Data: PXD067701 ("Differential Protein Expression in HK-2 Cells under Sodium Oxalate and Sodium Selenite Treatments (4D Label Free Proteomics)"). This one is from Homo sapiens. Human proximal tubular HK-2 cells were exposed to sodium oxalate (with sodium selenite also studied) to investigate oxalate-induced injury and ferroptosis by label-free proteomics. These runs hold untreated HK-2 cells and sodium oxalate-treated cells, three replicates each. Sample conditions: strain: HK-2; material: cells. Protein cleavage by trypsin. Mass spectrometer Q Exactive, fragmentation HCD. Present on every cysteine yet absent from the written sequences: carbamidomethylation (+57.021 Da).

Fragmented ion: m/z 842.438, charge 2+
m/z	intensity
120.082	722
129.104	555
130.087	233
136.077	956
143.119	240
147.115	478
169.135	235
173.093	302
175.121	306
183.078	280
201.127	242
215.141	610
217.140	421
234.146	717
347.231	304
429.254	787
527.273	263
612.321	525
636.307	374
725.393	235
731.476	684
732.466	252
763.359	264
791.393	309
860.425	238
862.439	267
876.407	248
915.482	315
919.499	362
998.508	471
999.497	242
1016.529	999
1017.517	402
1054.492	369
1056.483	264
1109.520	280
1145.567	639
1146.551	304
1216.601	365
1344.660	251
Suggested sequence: LPEGAAFSWLPNPER (confidence 99%)
Modified residues: none; Molecular formula: C78H114N20O22; Monoisotopic mass: 1682.8417 Da; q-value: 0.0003; Protein match: Unconventional myosin-XIX (MYO19, Q96H55); Location: 255-269; Termini: one end was not made by the enzyme
Peak assignments:
Imm-F	120.08
y1	175.12
y5	612.32
y6	725.39
y8	998.51
y9	1145.57
y10	1216.60
y12	1344.66